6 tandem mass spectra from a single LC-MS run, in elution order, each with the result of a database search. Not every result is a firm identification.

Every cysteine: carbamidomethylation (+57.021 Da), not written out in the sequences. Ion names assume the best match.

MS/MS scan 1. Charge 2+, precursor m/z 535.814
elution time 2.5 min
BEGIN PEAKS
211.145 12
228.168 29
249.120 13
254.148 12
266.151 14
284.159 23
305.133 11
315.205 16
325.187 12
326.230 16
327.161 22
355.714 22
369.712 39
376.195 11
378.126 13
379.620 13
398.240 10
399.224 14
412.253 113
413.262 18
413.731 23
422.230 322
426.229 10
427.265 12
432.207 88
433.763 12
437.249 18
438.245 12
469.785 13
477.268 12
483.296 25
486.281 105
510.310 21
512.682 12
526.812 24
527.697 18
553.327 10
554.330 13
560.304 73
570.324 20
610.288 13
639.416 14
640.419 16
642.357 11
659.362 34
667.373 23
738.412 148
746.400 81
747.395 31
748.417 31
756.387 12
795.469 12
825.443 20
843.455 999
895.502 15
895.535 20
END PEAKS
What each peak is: 746.400 is y6 | 843.455 is y7 +P | 422.230 is y7^2 | 486.281 is y8^2 +K | 228.168 is b2 +VK | 553.327 is b5 +PDI | 795.469 is b7 +EI | 398.240 is b7^2 | 825.443 is y7-H2O | 477.268 is y8-H2O^2 | 211.145 is b2-NH3 | 526.812 is p-H2O^2
Best candidate: VKPDIEITR
Reliability: secure
Theoretical neutral mass: 1069.6132 Da

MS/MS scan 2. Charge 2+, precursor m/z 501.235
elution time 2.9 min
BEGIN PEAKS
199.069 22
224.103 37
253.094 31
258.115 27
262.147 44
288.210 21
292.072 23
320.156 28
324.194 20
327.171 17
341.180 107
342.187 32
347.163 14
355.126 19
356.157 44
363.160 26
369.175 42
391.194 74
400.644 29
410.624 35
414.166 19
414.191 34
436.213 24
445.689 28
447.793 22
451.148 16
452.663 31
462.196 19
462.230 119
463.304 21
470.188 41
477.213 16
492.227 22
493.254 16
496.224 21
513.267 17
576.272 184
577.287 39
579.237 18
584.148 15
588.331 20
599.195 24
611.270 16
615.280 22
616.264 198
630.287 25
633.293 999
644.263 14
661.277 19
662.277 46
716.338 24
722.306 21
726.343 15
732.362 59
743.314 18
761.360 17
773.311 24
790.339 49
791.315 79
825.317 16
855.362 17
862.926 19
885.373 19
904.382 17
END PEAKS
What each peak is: 576.272 is y4 | 633.293 is y5 +G | 716.338 is y6 +T(-h2o) | 369.175 is b4 | 855.362 is b8 | 615.280 is y5-H2O | 616.264 is y5-NH3 | 885.373 is y8-NH3 | 341.180 is a4 | 492.227 is p-H2O^2
Best candidate: VEGT(-h2o)GDWQK
Reliability: uncertain
Other candidates: VE(-h2o)GTGDWQK (outside chance)
Same sequence; the site is what is uncertain.

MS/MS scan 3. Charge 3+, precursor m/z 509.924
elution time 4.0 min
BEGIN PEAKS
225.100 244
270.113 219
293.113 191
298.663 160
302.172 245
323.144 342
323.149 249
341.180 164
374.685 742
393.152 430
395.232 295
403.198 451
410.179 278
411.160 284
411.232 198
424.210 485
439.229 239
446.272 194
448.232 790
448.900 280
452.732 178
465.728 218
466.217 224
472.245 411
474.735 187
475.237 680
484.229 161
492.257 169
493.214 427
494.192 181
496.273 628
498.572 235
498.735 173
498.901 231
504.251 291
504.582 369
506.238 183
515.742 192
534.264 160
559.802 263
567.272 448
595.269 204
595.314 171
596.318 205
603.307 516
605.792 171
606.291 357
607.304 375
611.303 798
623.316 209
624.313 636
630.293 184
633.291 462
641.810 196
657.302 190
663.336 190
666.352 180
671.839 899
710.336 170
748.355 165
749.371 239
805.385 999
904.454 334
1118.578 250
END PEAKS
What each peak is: 493.214 is y4 | 663.336 is y12^2 | 630.293 is b6-NH3 | 472.245 is b9-H2O^2
Best candidate: AQRGFSARSACSAR at M+3
Reliability: uncertain

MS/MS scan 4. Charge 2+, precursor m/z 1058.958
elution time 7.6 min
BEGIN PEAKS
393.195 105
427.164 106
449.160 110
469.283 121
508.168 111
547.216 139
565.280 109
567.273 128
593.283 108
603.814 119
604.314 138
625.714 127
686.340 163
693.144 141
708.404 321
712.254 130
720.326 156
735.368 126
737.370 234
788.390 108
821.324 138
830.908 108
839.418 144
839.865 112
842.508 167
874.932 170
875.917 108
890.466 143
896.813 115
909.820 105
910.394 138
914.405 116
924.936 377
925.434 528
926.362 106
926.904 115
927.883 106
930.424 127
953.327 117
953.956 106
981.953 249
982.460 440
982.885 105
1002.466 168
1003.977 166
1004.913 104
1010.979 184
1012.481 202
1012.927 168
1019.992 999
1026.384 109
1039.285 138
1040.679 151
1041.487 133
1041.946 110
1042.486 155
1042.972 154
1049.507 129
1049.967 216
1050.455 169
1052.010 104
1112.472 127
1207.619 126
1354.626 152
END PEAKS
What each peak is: 393.195 is y3 +MSR | 1112.472 is y10 | 1049.967 is p-H2O^2 | 1050.455 is p-NH3^2
Best candidate: YGDLNGDGNVN(deam)STDSTLMSR
Reliability: outside chance
Other candidates: YGDLN(deam)GDGNVNSTDSTLMSR (outside chance)
Same sequence; the site is what is uncertain.

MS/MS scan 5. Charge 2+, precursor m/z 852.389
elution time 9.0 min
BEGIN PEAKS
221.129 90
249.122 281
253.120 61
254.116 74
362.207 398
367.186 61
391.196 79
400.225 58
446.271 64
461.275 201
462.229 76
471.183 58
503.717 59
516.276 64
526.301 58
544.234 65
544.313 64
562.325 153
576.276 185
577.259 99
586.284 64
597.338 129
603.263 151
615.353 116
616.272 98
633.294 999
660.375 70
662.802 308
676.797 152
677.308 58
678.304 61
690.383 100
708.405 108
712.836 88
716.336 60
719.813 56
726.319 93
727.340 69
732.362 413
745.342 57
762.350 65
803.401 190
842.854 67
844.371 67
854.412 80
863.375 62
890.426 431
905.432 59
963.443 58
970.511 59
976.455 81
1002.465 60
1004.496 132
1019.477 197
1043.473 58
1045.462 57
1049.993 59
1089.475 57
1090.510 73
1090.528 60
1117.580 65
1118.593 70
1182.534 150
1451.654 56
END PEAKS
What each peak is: 253.120 is y2 +AY | 726.319 is b6 | 863.375 is b7 +H | 976.455 is b8 +L | 1090.510 is b9 +N | 603.263 is b10^2 +D | 676.797 is b11^2 +F | 1451.654 is b12 +V | 762.350 is y13-NH3^2
Best candidate: YGDYVQHLNDFVAY
Reliability: favoured

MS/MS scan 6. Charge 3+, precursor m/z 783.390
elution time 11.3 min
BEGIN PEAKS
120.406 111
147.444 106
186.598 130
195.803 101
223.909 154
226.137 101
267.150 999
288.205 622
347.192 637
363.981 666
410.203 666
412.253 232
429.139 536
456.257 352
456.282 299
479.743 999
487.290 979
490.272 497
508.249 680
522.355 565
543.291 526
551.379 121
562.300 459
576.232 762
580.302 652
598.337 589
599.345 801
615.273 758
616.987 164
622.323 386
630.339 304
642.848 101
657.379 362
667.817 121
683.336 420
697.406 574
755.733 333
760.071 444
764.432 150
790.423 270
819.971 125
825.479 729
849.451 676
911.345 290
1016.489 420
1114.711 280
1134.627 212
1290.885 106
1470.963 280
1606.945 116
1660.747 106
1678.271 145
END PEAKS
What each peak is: 288.205 is y2 +IR | 226.137 is y3^2 +Y | 580.302 is y4 +E | 562.300 is y4-H2O
Best candidate: DFIN(deam)SELKAMRITMDEYIR at M+2
Reliability: outside chance
Other candidates: DFINSELKAMRITMDEYIR at M+3 (outside chance)
A deamidated peptide is hard to tell from a heavier isotope of the unmodified one.

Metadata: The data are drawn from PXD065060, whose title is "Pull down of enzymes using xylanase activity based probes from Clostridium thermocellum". The sample originates from Acetivibrio thermocellus DSM 2360. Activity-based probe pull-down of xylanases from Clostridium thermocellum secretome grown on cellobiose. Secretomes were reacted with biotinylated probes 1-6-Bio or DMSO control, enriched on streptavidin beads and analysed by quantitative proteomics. Sample conditions: strain: DSM 2360; material: secretome; medium: MTC medium with cellobiose. Proteolytic enzyme: trypsin. Analysis was carried out on timsTOF HT.